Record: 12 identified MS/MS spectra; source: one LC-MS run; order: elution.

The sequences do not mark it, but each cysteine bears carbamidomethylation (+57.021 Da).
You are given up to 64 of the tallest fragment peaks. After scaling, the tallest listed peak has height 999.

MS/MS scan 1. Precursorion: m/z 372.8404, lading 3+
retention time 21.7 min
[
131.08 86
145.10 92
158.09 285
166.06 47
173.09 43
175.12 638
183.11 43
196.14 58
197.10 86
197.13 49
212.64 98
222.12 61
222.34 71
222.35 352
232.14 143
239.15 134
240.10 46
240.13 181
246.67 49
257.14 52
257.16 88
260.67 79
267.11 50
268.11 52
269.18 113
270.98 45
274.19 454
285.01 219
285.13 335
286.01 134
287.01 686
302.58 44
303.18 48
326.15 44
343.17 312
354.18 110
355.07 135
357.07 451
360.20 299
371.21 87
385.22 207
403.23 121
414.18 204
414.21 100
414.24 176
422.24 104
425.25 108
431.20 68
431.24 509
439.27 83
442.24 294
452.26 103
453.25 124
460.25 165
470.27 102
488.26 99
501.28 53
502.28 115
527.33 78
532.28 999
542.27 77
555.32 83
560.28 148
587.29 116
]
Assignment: FHEQDGEVR
Conf.: confident
Modified residues: none
Annotated peaks: 158.09 is y1-17; 175.12 is y1; 257.14 is a2; 257.16 is y2-17; 274.19 is y2; 285.13 is b2; 385.22 is y3-18; 403.23 is y3; 414.18 is b3; 442.24 is y4-18; 460.25 is y4

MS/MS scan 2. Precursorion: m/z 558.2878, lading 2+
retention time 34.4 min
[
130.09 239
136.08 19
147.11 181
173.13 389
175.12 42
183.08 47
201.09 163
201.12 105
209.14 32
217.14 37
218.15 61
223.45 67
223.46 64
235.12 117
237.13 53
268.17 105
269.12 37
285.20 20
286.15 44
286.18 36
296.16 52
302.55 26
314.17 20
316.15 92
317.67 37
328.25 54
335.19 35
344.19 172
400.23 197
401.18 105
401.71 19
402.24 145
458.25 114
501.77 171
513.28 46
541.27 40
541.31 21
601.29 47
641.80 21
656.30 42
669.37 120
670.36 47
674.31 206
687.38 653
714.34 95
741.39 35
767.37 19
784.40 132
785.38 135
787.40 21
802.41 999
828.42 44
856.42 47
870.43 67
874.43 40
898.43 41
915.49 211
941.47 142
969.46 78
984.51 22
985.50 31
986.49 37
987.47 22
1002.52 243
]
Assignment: [+42.0106]-ASLDERPSAK
Conf.: confident
Modified residues: acetylation on the N-terminus
Annotated peaks: 130.09 is y1-17; 147.11 is y1; 183.08 is b2-18; 201.09 is b2; 201.12 is y2-17; 218.15 is y2; 286.15 is int ER; 286.18 is a3; 296.16 is b3-18; 314.17 is b3; 316.15 is int SLD; 335.19 is y6-18^2; 344.19 is y6^2; 401.18 is int DER; 401.71 is y7^2; 402.24 is y4; 458.25 is y8^2; 501.77 is y9^2; 541.31 is y5-17; 669.37 is y6-18; 670.36 is y6-17; 687.38 is y6; 714.34 is b6; 784.40 is y7-18; 785.38 is y7-17; 802.41 is y7; 870.43 is a8; 898.43 is b8; 915.49 is y8; 941.47 is a9; 969.46 is b9; 984.51 is y9-18; 985.50 is y9-17; 1002.52 is y9

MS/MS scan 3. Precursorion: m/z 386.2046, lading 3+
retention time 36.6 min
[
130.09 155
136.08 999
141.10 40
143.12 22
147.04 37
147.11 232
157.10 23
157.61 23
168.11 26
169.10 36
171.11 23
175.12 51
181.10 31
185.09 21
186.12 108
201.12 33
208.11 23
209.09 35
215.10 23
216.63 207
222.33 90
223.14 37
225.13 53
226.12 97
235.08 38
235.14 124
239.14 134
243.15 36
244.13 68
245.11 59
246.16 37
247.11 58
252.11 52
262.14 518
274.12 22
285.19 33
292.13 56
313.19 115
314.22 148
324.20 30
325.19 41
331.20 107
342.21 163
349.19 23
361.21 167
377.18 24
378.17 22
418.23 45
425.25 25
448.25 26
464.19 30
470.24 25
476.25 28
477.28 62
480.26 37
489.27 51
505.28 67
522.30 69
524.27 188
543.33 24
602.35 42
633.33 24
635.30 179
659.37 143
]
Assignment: GKGVYQYVDK
Conf.: confident
Modified residues: none
Annotated peaks: 130.09 is y1-17; 136.08 is Y immonium; 147.11 is y1; 157.10 is int GV; 168.11 is b2-18; 169.10 is b2-17; 186.12 is b2; 215.10 is int VD; 225.13 is b3-18; 226.12 is b3-17; 243.15 is b3; 244.13 is y2-18; 245.11 is y2-17; 262.14 is y2; 285.19 is int KGV; 292.13 is int YQ; 314.22 is a4; 324.20 is b4-18; 325.19 is b4-17; 342.21 is b4; 361.21 is y3; 378.17 is int YVD; 448.25 is int KGVY; 477.28 is a5; 505.28 is b5; 524.27 is y4; 633.33 is b6; 635.30 is y5-17

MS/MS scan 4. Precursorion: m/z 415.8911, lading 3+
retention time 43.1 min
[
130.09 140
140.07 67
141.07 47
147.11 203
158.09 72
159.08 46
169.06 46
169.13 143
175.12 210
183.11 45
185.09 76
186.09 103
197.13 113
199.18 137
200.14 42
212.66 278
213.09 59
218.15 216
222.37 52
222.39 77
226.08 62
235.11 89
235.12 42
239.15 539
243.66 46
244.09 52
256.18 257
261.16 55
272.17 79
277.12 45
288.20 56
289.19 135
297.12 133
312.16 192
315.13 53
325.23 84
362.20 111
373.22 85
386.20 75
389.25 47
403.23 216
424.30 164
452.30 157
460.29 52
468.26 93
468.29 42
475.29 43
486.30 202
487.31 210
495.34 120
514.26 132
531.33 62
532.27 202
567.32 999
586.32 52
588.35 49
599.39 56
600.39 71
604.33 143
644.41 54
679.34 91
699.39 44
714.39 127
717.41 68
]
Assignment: VRPVDFENAAK
Conf.: confident
Modified residues: none
Annotated peaks: 130.09 is y1-17; 147.11 is y1; 158.09 is int NA-28; 169.13 is int PV-28; 186.09 is int NA; 197.13 is int PV; 200.14 is y2-18; 218.15 is y2; 226.08 is int EN-18; 239.15 is b2-17; 244.09 is int EN; 256.18 is b2; 277.12 is int FE; 289.19 is y3; 297.12 is int ENA-18; 312.16 is int PVD; 315.13 is int ENA; 325.23 is a3; 386.20 is y4-17; 403.23 is y4; 424.30 is a4; 452.30 is b4; 468.26 is int RPVD; 514.26 is y5-18; 532.27 is y5; 567.32 is b5; 679.34 is y6; 714.39 is b6

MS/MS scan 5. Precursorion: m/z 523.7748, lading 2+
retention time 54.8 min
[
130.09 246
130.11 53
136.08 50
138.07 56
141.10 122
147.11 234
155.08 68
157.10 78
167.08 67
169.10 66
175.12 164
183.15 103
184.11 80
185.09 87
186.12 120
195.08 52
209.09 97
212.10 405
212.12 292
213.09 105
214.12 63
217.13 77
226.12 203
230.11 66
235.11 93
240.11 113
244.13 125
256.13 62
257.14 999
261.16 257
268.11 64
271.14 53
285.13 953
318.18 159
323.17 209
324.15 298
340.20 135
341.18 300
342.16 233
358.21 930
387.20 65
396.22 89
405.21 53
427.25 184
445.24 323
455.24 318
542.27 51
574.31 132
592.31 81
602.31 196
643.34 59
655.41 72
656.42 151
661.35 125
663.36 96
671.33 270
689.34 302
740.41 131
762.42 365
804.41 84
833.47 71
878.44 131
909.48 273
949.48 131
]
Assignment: HFGLFSPNK
Conf.: confident
Modified residues: none
Annotated peaks: 130.09 is y1-17; 147.11 is y1; 157.10 is int SP-28; 167.08 is int SP-18; 184.11 is int PN-28; 185.09 is int SP; 212.10 is int PN; 214.12 is y4-18^2; 235.11 is int FS; 244.13 is y2-17; 257.14 is a2; 261.16 is y2; 285.13 is b2; 318.18 is int FGL; 324.15 is b3-18; 340.20 is y3-18; 341.18 is y3-17; 342.16 is b3; 358.21 is y3; 405.21 is int GLFS; 427.25 is a4; 445.24 is y4; 455.24 is b4; 574.31 is a5; 592.31 is y5; 602.31 is b5; 661.35 is a6; 671.33 is b6-18; 689.34 is b6; 762.42 is y7; 909.48 is y8

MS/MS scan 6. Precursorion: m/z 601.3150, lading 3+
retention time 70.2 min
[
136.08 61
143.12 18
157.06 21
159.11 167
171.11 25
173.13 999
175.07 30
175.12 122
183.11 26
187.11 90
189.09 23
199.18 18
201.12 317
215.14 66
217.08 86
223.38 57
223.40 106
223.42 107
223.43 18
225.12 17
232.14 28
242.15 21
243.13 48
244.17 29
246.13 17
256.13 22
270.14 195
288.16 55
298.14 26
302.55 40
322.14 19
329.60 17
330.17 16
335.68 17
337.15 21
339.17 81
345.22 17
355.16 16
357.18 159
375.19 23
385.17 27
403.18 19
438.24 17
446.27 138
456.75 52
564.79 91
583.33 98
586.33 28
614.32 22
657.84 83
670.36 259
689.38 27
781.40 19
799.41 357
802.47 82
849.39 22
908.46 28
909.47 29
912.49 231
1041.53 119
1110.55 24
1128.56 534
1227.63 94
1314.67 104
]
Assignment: SLSSISVSEIESHGITR
Conf.: confident
Modified residues: none
Annotated peaks: 143.12 is int GI-28; 157.06 is int SS-18; 159.11 is int SV-28; 171.11 is int GI; 173.13 is a2; 175.07 is int SS; 175.12 is y1; 183.11 is b2-18; 187.11 is int SV; 189.09 is int SE-28; 201.12 is b2; 215.14 is int IT; 217.08 is int SE; 225.12 is int EI-18; 243.13 is int EI; 270.14 is b3-18; 288.16 is b3; 330.17 is int SEI; 335.68 is y6^2; 357.18 is b4-18; 375.19 is b4; 403.18 is int SVSE; 446.27 is y4; 456.75 is y8^2; 564.79 is y10^2; 583.33 is y5; 614.32 is y11^2; 657.84 is y12^2; 670.36 is y6; 781.40 is y7-18; 799.41 is y7; 912.49 is y8; 1041.53 is y9; 1110.55 is y10-18; 1128.56 is y10; 1227.63 is y11; 1314.67 is y12

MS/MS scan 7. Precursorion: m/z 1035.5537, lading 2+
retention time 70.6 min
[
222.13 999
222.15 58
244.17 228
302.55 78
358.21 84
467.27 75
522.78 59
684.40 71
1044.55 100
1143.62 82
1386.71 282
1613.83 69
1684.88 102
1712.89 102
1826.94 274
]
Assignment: RNPVLTEYAVQDLNVNPK
Conf.: probable
Modified residues: none
Annotated peaks: 244.17 is y2; 358.21 is y3; 467.27 is b4; 522.78 is b9^2; 684.40 is y6; 1044.55 is b9; 1143.62 is b10; 1386.71 is b12; 1613.83 is b14; 1684.88 is y15-18; 1712.89 is b15; 1826.94 is b16

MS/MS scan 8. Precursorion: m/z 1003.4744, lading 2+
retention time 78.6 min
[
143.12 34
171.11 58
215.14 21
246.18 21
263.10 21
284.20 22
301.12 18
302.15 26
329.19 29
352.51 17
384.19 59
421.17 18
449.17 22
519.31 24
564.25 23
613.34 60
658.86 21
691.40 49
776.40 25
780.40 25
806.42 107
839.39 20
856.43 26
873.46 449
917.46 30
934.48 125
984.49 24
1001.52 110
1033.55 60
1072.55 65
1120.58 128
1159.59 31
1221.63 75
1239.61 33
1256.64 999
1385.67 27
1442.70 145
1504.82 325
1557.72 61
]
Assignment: LGMFDGEPSAQPYGNLGPR
Conf.: confident
Modified residues: none
Annotated peaks: 143.12 is a2; 171.11 is b2; 263.10 is int FD; 302.15 is b3; 329.19 is y3; 384.19 is int PSAQ; 449.17 is int FDGE; 564.25 is b5; 613.34 is y6; 776.40 is y7; 856.43 is y8-17; 873.46 is y8; 984.49 is y9-17; 1001.52 is y9; 1072.55 is y10; 1159.59 is y11; 1239.61 is y12-17; 1256.64 is y12; 1385.67 is y13; 1442.70 is y14; 1557.72 is y15

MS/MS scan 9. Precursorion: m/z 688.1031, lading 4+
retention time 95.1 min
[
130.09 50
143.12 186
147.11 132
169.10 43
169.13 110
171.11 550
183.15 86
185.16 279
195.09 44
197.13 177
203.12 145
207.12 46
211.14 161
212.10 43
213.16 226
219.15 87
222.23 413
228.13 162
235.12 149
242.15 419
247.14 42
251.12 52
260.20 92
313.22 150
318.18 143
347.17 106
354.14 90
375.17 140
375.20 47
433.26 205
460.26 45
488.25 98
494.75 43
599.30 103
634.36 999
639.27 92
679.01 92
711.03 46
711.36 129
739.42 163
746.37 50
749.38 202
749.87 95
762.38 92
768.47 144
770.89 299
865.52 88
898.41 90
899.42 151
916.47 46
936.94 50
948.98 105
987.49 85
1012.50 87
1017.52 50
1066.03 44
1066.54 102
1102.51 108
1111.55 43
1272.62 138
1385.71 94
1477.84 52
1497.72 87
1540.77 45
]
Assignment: LGAVFMPHGLGHFLGIDTHDPGGYLK
Conf.: confident
Modified residues: none
Annotated peaks: 130.09 is y1-17; 143.12 is a2; 147.11 is y1; 171.11 is b2; 212.10 is int PGG; 228.13 is int GAV; 242.15 is b3; 260.20 is y2; 318.18 is int AVF; 354.14 is int DTH; 375.17 is int PGGY; 375.20 is int GAVF; 488.25 is int PGGYL; 599.30 is y11-18^2; 634.36 is y6; 711.03 is y20^3; 749.38 is y7; 948.98 is y18^2; 987.49 is y9; 1017.52 is y19^2; 1066.03 is y20^2; 1066.54 is y20^2 M+1; 1102.51 is y10; 1272.62 is y12; 1385.71 is y13

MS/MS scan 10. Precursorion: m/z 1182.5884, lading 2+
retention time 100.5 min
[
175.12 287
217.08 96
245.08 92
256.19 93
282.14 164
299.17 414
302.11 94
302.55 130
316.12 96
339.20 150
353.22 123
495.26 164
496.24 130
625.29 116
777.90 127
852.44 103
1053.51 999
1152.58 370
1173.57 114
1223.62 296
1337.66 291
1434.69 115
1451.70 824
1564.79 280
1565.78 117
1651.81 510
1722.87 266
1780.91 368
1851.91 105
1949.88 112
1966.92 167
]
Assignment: QGLVDEASINNAVSNNFATLMR
Conf.: confident
Modified residues: none
Annotated peaks: 175.12 is y1; 217.08 is int DE-28; 245.08 is int DE; 282.14 is b3-17; 299.17 is b3; 316.12 is int DEA; 495.26 is b5-18; 496.24 is b5-17; 625.29 is b6-17; 852.44 is y7; 1053.51 is y9; 1152.58 is y10; 1173.57 is p-18^2; 1223.62 is y11; 1337.66 is y12; 1434.69 is y13-17; 1451.70 is y13; 1564.79 is y14; 1651.81 is y15; 1722.87 is y16; 1851.91 is y17; 1949.88 is y18-17; 1966.92 is y18

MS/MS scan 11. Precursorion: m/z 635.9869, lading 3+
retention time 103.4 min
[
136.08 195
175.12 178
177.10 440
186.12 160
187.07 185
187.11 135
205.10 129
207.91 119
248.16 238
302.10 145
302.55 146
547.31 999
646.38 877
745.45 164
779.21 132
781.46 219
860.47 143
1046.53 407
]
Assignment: GFNVEDVVGEDVVGELTK
Conf.: probable
Modified residues: none
Annotated peaks: 177.10 is a2; 187.07 is int GE; 205.10 is b2; 248.16 is y2; 302.10 is int GED; 547.31 is y5; 646.38 is y6; 745.45 is y7; 860.47 is y8; 1046.53 is y10

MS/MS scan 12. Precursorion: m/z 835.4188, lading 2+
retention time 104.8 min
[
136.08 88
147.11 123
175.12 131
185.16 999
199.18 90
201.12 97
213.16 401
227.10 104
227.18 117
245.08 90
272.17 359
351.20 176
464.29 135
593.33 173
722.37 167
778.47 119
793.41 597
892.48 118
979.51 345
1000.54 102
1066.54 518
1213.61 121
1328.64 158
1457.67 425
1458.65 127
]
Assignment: IVEDFSSVAEELGFK
Conf.: confident
Modified residues: none
Annotated peaks: 147.11 is y1; 185.16 is a2; 213.16 is b2; 245.08 is int ED; 351.20 is y3; 464.29 is y4; 593.33 is y5; 722.37 is y6; 793.41 is y7; 892.48 is y8; 979.51 is y9; 1066.54 is y10; 1213.61 is y11; 1328.64 is y12; 1457.67 is y13

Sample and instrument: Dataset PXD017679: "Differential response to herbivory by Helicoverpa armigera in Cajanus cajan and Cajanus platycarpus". Sample species: Cajanus cajan. Leaf protein extraction, FASP digestion with trypsin, C18 stage-tip cleanup, LC-MS/MS on Q Exactive HF. Recorded for this sample: material: leaf. Digestion enzyme: trypsin. What were the spectra measured on? Q Exactive HF.